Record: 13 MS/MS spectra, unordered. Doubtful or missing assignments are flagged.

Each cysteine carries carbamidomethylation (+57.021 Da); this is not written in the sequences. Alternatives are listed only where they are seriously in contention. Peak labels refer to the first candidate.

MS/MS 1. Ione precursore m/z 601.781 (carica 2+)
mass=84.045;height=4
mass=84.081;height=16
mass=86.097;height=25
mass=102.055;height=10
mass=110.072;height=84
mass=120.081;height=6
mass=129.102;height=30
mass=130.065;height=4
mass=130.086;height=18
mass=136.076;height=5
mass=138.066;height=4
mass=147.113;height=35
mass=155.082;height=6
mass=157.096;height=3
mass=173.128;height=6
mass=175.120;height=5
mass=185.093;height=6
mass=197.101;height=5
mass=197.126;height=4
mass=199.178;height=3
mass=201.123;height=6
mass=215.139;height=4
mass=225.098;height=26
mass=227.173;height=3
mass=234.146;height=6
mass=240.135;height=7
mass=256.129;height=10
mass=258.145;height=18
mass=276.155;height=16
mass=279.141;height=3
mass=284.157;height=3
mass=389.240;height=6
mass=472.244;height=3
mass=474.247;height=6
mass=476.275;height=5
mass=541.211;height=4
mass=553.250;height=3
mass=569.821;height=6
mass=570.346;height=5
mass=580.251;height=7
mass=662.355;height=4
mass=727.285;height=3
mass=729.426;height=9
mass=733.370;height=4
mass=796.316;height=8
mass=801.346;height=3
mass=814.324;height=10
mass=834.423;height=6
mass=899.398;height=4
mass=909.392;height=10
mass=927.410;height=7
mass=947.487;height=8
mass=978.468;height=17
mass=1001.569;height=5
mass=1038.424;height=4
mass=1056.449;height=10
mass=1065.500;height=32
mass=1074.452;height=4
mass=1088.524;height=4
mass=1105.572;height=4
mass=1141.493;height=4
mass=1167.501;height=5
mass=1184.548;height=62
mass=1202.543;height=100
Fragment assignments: nothing assigned
Rank 1: unassigned

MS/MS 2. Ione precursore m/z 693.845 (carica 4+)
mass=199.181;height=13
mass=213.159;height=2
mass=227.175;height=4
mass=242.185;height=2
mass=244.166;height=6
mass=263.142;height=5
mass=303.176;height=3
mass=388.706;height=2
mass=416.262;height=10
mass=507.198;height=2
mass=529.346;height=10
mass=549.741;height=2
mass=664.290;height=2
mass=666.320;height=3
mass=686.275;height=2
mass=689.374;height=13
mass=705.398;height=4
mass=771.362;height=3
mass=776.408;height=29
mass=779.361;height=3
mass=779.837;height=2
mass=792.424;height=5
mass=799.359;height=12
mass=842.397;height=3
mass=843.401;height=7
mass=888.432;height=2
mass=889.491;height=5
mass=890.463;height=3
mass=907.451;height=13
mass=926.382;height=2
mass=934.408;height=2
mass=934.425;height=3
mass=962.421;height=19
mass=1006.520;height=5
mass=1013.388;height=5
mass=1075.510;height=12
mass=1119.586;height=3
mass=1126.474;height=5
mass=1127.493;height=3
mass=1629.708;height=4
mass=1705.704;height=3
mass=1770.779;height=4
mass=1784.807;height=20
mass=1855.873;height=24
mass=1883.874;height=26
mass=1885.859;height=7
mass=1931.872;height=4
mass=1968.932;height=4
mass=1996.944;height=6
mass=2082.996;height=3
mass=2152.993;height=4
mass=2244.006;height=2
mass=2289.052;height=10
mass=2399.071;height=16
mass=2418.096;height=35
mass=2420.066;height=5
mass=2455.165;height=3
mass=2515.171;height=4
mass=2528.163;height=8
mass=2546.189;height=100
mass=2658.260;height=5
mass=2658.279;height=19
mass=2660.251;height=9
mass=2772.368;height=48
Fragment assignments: nothing assigned
Rank 1: unidentified

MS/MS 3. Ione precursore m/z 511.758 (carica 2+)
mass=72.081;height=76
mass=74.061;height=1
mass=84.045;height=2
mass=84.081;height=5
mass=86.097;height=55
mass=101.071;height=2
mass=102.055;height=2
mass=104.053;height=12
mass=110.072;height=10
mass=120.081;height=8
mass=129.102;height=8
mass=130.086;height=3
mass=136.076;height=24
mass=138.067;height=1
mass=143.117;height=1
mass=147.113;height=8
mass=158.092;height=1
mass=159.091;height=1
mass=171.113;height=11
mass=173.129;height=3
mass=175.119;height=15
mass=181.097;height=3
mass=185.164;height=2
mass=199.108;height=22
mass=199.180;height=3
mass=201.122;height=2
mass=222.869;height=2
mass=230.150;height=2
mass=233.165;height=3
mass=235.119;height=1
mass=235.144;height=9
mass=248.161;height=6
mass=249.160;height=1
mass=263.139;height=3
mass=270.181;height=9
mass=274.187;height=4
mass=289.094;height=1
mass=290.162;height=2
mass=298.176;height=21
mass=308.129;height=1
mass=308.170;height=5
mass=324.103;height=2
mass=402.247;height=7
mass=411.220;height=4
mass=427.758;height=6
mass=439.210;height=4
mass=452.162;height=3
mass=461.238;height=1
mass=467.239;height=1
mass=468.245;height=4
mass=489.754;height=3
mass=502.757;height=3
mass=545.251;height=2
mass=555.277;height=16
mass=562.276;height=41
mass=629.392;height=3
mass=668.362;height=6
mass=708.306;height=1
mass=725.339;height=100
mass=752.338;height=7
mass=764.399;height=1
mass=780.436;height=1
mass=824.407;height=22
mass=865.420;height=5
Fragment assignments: 72.081 [immonium V], 84.045 [immonium Q-17], 101.071 [immonium Q], 136.076 [immonium Y], 158.092 [y1-17], 171.113 [a2], 175.119 [y1], 181.097 [b2-18], 199.108 [b2], 235.144 [internal VY-28], 263.139 [internal VY], 270.181 [a3], 274.187 [y2], 289.094 [internal CQ], 298.176 [b3], 324.103 [internal YC], 402.247 [y3], 452.162 [internal YCQ], 461.238 [b4], 502.757 [parent-18(2+)], 545.251 [y4-17], 562.276 [y4], 708.306 [y5-17], 725.339 [y5], 824.407 [y6]
Rank 1: [Formyl]-AVVYCQVR
Estimated confidence: 85%
Runners-up: none of these, probability 15%
Matched intensity: 65% | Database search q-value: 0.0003

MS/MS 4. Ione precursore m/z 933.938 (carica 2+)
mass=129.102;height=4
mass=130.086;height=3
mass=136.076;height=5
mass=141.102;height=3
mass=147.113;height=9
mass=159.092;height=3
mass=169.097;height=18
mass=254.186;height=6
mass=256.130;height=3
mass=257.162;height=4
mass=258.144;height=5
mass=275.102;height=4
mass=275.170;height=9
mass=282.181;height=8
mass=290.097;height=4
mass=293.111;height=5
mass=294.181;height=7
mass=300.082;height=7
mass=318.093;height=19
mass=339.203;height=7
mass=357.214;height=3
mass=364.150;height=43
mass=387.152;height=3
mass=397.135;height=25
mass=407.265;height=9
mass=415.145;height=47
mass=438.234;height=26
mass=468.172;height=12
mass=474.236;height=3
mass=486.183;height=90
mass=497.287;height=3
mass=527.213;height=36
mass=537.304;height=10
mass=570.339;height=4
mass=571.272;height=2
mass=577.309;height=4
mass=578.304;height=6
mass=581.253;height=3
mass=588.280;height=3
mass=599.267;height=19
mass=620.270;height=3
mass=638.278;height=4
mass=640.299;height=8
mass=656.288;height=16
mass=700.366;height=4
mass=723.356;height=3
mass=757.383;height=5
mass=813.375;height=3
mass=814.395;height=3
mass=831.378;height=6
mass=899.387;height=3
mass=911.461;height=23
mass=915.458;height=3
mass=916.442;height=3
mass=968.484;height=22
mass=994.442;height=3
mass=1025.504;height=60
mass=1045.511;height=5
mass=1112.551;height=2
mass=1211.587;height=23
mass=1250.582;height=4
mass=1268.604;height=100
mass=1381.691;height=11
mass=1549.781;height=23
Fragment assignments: 129.102 [y1-18], 130.086 [y1-17], 136.076 [immonium Y], 141.102 [internal PA-28], 147.113 [y1], 159.092 [immonium W], 169.097 [internal PA], 256.130 [internal SPA], 257.162 [y2-18], 258.144 [y2-17], 275.170 [y2], 282.181 [internal PAI], 290.097 [a3], 300.082 [b3-18], 318.093 [b3], 339.203 [internal PAIG], 387.152 [a4], 397.135 [b4-18], 415.145 [b4], 438.234 [y3], 468.172 [b5-18], 474.236 [internal PGGYV], 486.183 [b5], 537.304 [y4], 571.272 [a6], 581.253 [b6-18], 599.267 [b6], 638.278 [b7-18], 656.288 [b7], 700.366 [y5], 757.383 [y6], 899.387 [b9], 911.461 [y8], 968.484 [y9], 1025.504 [y10], 1211.587 [y11], 1268.604 [y12], 1381.691 [y13], 1549.781 [y15]
Rank 1: [Formyl]-SDSPAIGWGGPGGYVYQK
Estimated confidence: 75%
Runners-up: S[Formyl]DSPAIGWGGPGGYVYQK, probability 10%; SDS[Formyl]PAIGWGGPGGYVYQK, probability 10%
Too few site-determining ions to place the modification firmly.

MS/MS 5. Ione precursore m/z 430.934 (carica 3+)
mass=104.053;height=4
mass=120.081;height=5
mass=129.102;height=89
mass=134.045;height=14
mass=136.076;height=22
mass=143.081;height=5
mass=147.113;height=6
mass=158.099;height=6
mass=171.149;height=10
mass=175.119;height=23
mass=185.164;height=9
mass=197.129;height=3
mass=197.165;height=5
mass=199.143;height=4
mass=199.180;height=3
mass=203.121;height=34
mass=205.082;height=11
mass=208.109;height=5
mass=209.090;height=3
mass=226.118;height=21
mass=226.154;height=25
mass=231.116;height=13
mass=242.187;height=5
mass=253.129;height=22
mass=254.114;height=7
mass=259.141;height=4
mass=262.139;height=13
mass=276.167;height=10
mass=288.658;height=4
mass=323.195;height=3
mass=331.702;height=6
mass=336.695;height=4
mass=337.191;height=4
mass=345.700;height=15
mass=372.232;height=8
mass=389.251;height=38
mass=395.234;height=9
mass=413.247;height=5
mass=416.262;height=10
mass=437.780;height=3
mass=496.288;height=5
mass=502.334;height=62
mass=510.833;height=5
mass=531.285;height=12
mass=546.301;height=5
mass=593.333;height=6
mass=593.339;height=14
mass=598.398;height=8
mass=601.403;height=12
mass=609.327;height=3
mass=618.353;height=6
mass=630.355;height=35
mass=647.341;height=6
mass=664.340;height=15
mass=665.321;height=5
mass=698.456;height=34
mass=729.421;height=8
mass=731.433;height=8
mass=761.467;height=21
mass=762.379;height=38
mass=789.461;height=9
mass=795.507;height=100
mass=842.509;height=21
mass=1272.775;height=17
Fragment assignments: 136.076 [b2(2+)], 175.119 [y1], 197.129 [internal PV], 226.154 [internal KP], 253.129 [b2-18], 254.114 [b2-17], 259.141 [y2-17], 276.167 [y2], 288.658 [b5-17(2+)], 336.695 [b6-18(2+)], 345.700 [b6(2+)], 389.251 [y3], 395.234 [b7(2+)], 496.288 [b4], 502.334 [y4], 510.833 [y9(2+)], 593.339 [b5], 601.403 [y5], 698.456 [y6], 761.467 [a7], 789.461 [b7], 795.507 [y7]
Rank 1: [Formyl]-NKPKPPVIITR
Estimated confidence: 90%
Matched intensity: 47%

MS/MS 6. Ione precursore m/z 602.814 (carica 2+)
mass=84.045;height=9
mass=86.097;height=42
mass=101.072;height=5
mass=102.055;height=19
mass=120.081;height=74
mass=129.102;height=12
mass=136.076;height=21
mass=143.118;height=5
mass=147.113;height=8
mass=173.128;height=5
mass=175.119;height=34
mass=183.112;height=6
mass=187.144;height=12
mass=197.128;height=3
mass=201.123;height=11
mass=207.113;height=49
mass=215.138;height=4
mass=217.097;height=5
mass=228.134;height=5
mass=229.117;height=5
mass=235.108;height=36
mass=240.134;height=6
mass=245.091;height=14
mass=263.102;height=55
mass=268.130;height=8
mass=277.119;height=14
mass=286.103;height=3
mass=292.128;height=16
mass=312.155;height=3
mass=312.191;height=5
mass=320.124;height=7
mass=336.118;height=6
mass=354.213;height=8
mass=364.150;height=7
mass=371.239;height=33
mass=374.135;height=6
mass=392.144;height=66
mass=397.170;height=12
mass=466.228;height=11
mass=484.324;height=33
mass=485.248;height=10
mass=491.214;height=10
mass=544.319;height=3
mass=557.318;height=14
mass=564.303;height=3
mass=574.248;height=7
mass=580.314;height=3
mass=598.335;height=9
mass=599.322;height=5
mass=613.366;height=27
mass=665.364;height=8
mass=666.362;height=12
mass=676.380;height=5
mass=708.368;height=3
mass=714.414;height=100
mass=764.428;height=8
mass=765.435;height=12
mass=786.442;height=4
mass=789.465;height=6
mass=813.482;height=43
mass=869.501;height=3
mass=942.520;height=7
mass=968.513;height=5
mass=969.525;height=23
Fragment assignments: 84.045 [immonium E-18], 86.097 [immonium L/I], 102.055 [immonium E], 120.081 [immonium F], 173.128 [internal VT-28], 175.119 [y1], 183.112 [internal VT-18], 197.128 [internal PV], 201.123 [internal VT], 229.117 [internal EV], 235.108 [a2], 245.091 [b2-18], 263.102 [b2], 277.119 [internal FE], 354.213 [y3-17], 364.150 [a3], 371.239 [y3], 374.135 [b3-18], 392.144 [b3], 484.324 [y4], 491.214 [b4], 574.248 [b5-18], 613.366 [y5], 714.414 [y6], 813.482 [y7], 942.520 [y8]
Rank 1: [Formyl]-SFEVTELPVR
Estimated confidence: 70%
Runners-up: S[Formyl]FEVTELPVR, probability 15%
Too few site-determining ions to place the modification firmly.

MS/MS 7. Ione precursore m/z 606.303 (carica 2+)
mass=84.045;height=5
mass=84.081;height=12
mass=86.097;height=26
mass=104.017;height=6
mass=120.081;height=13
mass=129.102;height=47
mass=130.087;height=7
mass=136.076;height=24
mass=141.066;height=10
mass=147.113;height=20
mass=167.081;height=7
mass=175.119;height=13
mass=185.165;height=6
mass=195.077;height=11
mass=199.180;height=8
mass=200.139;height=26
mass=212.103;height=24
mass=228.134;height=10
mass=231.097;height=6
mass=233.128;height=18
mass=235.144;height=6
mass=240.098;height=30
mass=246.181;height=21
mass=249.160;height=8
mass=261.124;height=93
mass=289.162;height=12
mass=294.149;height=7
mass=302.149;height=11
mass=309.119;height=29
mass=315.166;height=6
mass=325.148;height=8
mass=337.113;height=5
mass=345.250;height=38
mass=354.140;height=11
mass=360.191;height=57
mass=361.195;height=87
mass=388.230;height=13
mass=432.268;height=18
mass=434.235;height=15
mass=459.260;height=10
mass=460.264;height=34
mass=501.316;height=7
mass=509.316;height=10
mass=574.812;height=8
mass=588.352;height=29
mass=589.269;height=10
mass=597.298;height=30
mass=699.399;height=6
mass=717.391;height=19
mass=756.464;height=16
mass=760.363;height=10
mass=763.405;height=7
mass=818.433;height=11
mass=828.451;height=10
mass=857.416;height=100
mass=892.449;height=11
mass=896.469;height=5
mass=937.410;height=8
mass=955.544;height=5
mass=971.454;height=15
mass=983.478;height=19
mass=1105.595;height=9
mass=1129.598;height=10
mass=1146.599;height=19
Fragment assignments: 84.045 [immonium E-18], 84.081 [immonium K-17], 86.097 [immonium L/I], 129.102 [y1-18], 130.087 [y1-17], 136.076 [immonium Y], 147.113 [y1], 294.149 [y2], 302.149 [b2-18], 597.298 [parent-18(2+)], 699.399 [y6-64], 763.405 [y6], 828.451 [y7-64], 892.449 [y7]
Rank 1: [Formyl]-YKEDIQLM[Oxidation]K
Estimated confidence: 40%
Runners-up: none of these, probability 60%

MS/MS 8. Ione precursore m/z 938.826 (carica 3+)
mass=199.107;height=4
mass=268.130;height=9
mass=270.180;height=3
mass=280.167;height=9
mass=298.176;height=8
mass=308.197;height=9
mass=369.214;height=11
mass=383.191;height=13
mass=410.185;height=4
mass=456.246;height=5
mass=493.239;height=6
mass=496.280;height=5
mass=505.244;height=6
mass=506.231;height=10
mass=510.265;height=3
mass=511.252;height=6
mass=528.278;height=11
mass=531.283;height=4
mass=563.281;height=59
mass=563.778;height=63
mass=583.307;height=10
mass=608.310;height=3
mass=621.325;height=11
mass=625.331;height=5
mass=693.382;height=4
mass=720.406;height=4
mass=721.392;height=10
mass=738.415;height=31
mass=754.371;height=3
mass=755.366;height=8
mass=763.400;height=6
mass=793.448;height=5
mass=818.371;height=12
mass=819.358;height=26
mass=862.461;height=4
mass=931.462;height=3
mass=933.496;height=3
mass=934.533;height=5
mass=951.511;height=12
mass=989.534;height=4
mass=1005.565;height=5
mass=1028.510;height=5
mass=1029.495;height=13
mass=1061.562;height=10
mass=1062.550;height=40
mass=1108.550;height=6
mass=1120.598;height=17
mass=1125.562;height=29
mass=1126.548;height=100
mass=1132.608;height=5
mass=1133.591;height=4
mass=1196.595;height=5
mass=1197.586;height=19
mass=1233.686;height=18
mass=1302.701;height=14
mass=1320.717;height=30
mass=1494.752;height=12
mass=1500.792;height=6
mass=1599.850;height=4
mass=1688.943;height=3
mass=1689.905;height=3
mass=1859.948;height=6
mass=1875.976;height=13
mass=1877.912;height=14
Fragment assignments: 199.107 [internal PT], 280.167 [internal ISP-18], 298.176 [internal ISP], 308.197 [internal PIP], 369.214 [internal PTVA], 383.191 [internal PVAD], 410.185 [y7(2+)], 496.280 [internal PVADI], 506.231 [y4], 510.265 [b6-18], 511.252 [b6-17], 528.278 [b6], 563.778 [y10(2+)], 583.307 [internal PVADIS], 608.310 [b7-17], 621.325 [internal PPIPSE], 625.331 [b7], 720.406 [b8-18], 721.392 [b8-17], 738.415 [b8], 819.358 [y7], 934.533 [b10], 1005.565 [b11], 1029.495 [y9], 1062.550 [y10-64], 1120.598 [b12], 1126.548 [y10], 1133.591 [y11-64], 1197.586 [y11], 1233.686 [b13], 1302.701 [b14-18], 1320.717 [b14], 1494.752 [y14], 1500.792 [b16-18]
Rank 1: IGAATNPIPVADISPTVAPPIPSEPM[Oxidation]N[Deamidated]K
Estimated confidence: 65%
Runners-up: none of these, probability 35%

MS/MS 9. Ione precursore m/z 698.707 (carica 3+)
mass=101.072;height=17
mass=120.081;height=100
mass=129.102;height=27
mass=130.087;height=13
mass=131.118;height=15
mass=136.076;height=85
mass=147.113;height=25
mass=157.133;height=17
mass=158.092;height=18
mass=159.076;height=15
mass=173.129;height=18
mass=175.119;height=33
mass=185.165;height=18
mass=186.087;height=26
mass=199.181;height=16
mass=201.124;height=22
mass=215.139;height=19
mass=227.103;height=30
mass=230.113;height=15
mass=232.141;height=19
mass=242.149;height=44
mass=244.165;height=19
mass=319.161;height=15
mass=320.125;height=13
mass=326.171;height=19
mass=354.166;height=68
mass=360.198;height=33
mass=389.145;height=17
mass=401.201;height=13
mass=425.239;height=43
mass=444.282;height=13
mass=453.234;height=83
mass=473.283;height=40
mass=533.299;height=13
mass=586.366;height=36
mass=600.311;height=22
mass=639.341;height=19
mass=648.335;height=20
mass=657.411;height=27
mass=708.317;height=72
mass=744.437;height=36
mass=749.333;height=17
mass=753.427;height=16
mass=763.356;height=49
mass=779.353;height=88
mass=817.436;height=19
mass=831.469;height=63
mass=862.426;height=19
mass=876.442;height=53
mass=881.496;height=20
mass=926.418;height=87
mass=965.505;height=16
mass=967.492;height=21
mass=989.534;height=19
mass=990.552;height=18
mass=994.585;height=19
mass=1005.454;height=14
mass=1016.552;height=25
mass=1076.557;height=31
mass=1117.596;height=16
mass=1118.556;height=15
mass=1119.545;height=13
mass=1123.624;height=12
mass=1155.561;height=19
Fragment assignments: 101.072 [immonium Q], 136.076 [immonium Y], 158.092 [y1-17], 175.119 [y1], 232.141 [y2], 242.149 [b2], 326.171 [b3-17], 360.198 [y3], 473.283 [y4], 586.366 [y5], 657.411 [y6], 744.437 [y7], 831.469 [y8], 862.426 [b7], 1016.552 [y10], 1076.557 [b9], 1117.596 [y11]
Rank 1: LQTQYDLLTGQSSALIQGR isolated at M+2
Estimated confidence: 99%
Matched intensity: 30% | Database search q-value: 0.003

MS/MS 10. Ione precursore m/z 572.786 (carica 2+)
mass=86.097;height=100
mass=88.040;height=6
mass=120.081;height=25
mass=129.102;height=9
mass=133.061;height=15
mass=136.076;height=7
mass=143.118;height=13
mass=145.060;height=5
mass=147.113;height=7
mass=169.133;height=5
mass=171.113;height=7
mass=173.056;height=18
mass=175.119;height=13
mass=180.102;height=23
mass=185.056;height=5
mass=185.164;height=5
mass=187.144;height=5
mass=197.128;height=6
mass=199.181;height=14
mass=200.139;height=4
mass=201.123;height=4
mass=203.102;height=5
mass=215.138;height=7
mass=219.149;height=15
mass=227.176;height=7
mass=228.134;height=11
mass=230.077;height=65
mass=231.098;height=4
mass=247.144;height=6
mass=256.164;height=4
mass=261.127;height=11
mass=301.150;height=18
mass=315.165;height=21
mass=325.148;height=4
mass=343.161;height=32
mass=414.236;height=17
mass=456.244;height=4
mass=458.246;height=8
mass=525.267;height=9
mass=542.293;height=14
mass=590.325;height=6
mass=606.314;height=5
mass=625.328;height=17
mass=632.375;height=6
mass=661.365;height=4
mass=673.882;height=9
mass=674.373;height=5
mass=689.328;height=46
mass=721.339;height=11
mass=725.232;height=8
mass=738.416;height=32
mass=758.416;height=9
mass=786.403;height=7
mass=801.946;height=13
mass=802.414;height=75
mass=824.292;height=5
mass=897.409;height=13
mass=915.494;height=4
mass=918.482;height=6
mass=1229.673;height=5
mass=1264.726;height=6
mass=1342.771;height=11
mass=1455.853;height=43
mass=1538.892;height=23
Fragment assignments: 86.097 [immonium L/I], 88.040 [a1], 129.102 [y1-18], 143.118 [internal GL-28], 145.060 [a2], 147.113 [y1], 171.113 [internal GL], 173.056 [b2], 199.181 [internal LL-28], 227.176 [internal LL], 228.134 [internal GGL], 230.077 [b3], 261.127 [internal LM[Oxidation]], 301.150 [y3], 315.165 [a4], 325.148 [b4-18], 343.161 [b4], 414.236 [y4], 456.244 [b5], 525.267 [y5-17], 542.293 [y5], 625.328 [y6-64], 689.328 [y6], 738.416 [y7-64], 802.414 [y7], 915.494 [y8]
Rank 1: DGGLLM[Oxidation]QLD[Dehydrated]GK
Estimated confidence: 90%
Matched intensity: 61% | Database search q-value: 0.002

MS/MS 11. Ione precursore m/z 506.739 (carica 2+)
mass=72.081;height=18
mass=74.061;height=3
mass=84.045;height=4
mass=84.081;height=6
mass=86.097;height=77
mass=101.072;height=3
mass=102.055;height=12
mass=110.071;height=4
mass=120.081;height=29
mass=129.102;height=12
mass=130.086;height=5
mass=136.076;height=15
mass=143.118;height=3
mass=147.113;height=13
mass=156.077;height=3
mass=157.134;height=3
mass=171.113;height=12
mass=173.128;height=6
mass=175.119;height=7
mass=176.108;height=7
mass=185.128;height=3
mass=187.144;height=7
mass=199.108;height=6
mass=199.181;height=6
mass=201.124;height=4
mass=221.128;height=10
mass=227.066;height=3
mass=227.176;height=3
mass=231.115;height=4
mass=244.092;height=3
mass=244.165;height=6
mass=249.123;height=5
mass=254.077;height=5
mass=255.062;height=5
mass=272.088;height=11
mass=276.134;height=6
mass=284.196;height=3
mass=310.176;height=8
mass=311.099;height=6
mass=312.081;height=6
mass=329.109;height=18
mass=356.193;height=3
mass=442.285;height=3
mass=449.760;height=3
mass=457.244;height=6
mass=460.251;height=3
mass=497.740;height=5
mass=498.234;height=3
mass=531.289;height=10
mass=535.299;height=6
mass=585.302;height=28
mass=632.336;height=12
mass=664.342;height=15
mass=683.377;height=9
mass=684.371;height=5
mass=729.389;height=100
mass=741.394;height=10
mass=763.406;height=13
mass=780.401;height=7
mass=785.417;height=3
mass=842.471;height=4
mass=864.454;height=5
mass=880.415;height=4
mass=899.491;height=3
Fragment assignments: 72.081 [immonium V], 84.045 [immonium E-18], 84.081 [immonium K-17], 102.055 [immonium E], 120.081 [immonium F], 129.102 [y1-18], 130.086 [y1-17], 136.076 [immonium Y], 147.113 [y1], 244.092 [a2], 254.077 [b2-18], 255.062 [b2-17], 272.088 [b2], 276.134 [internal GAF], 310.176 [y2], 311.099 [b3-18], 312.081 [b3-17], 329.109 [b3], 457.244 [y3], 497.740 [parent-18(2+)], 585.302 [y5], 684.371 [y6], 741.394 [y7]
Rank 1: [Formyl]-NEGVGAFYK
Estimated confidence: 65%
Runners-up: none of these, probability 35%

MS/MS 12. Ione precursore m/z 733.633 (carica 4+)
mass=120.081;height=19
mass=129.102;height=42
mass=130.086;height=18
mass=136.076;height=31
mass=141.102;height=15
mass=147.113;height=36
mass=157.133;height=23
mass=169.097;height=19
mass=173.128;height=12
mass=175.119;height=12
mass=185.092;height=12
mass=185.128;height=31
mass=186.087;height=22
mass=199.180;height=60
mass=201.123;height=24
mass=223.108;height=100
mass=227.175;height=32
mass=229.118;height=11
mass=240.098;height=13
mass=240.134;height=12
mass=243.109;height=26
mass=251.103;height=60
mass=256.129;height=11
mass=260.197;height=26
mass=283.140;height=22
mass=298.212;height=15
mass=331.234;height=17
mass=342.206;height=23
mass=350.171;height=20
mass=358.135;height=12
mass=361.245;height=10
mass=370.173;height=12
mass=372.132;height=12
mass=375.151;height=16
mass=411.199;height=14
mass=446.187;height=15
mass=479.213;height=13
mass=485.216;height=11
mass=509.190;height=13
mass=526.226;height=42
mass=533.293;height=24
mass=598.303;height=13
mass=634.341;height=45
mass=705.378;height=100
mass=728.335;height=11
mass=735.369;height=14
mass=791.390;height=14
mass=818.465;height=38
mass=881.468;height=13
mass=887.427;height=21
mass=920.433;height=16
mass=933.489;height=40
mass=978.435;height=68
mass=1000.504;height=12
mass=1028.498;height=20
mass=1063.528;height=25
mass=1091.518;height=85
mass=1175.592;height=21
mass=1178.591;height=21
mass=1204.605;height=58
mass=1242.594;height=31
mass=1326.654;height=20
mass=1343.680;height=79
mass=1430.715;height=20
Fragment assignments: 129.102 [y1-18], 130.086 [y1-17], 136.076 [immonium Y], 141.102 [internal PA-28], 147.113 [y1], 157.133 [internal LA-28], 169.097 [internal PA], 173.128 [internal IS-28], 185.092 [internal SP], 185.128 [internal LA], 186.087 [internal AN], 199.180 [internal II-28], 201.123 [internal IS], 223.108 [a2], 227.175 [internal II], 229.118 [internal VE], 243.109 [internal NQ], 251.103 [b2], 256.129 [internal SPA], 260.197 [y2], 283.140 [internal PAN], 298.212 [internal ILA], 331.234 [y3], 350.171 [b3], 358.135 [internal NQD], 370.173 [internal SPAN], 372.132 [internal PNC], 375.151 [internal ATSD], 411.199 [internal PANQ], 479.213 [b4], 485.216 [internal PNCI], 526.226 [internal PANQD], 533.293 [y5], 598.303 [internal PNCII], 634.341 [y6], 705.378 [y7], 818.465 [y8], 933.489 [y9], 978.435 [b8], 1063.528 [a9], 1091.518 [b9], 1175.592 [y11], 1204.605 [b10], 1326.654 [y13-17], 1343.680 [y13], 1430.715 [y14]
Rank 1: SYVEKPNCIILAISPANQDIATSDAIK
Estimated confidence: 90%
Matched intensity: 83%

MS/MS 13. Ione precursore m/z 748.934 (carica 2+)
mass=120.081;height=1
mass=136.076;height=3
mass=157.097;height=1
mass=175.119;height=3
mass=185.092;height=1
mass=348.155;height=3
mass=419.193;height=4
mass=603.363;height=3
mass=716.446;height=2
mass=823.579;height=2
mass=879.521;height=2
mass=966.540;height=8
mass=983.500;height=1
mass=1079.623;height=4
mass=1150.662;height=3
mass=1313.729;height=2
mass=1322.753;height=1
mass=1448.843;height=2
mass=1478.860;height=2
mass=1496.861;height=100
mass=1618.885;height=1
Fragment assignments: 175.119 [y1], 823.579 [y7], 983.500 [b8], 1322.753 [b11], 1496.861 [parent]
Rank 1: [Formyl]-SRECLPLVLIIR
Estimated confidence: 20%
Runners-up: S[Formyl]RECLPLVLIIR, probability 15%; none of these, probability 65%
Too few site-determining ions to place the modification firmly.

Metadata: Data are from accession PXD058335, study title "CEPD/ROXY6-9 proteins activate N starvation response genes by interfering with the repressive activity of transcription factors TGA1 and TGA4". This sample is of Arabidopsis thaliana origin. Cleaved with trypsin. The instrument in this experiment was Q Exactive HF. Note that fragments of known charge are reported as if singly charged.